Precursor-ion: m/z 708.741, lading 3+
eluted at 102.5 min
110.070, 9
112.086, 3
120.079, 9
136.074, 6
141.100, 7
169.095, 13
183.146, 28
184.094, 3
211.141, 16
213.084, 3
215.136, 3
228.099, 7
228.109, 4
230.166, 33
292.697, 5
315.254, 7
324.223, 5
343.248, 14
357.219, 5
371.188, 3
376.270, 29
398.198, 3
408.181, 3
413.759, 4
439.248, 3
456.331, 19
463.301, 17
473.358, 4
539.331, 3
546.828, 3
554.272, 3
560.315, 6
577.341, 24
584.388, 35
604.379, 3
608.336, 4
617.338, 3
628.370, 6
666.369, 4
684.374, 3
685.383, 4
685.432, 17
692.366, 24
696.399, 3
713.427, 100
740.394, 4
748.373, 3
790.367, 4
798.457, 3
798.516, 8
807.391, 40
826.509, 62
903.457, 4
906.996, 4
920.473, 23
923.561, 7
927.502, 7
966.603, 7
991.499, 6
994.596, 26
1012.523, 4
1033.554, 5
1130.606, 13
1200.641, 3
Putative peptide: [TMT6plex]-ILQELPAPLLDDNSK[TMT6plex] [99%]
PTMs: a TMT 6/10/11-plex tag on the N-terminus and a TMT 6/10/11-plex tag on K15 | Formula: C90[13C]8H164N20[15N]2O29 | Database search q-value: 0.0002 | Taxon: Mus musculus
Fragment ions: 376.27 -> y1 | 463.30 -> y2 | 577.34 -> y3 | 692.37 -> y4 | 807.39 -> y5 | 920.47 -> y6 | 1033.55 -> y7 | 1130.61 -> y8 | 343.25 -> b1 | 456.33 -> b2 | 584.39 -> b3 | 713.43 -> b4 | 826.51 -> b5 | 923.56 -> b6 | 994.60 -> b7 | 560.32 -> y3-NH3 | 790.37 -> y5-NH3 | 696.40 -> b4-NH3 | 315.25 -> a1 | 685.43 -> a4 | 798.52 -> a5 | 966.60 -> a7 | 141.10 -> int. PA-CO | 169.10 -> int. PA | 183.15 -> int. LP-CO | 211.14 -> int. LP | 324.22 -> int. PLL | 371.19 -> int. LQE | 439.25 -> int. PLLD | 554.27 -> int. PLLDD | 230.17 -> intact tag

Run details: The sample derives from Mus musculus. The study tests whether sitagliptin, an antidiabetic drug, reduces L-dopa-induced dyskinesia in a mouse model of Parkinson's disease made by unilateral 6-OHDA lesion. Lesioned mice received L-dopa with vehicle or with sitagliptin for 11 days, and striatal proteomes were compared by TMT 11-plex labelling with high-pH fractionation. Sample details: run type: fraction series; material: striatum; mixed conditions: vehicle + L-dopa and sitagliptin + L-dopa; fraction: fraction 05. Proteolysis: trypsin. Fragmentation was carried out by HCD, with Orbitrap Exploris 240 as the instrument.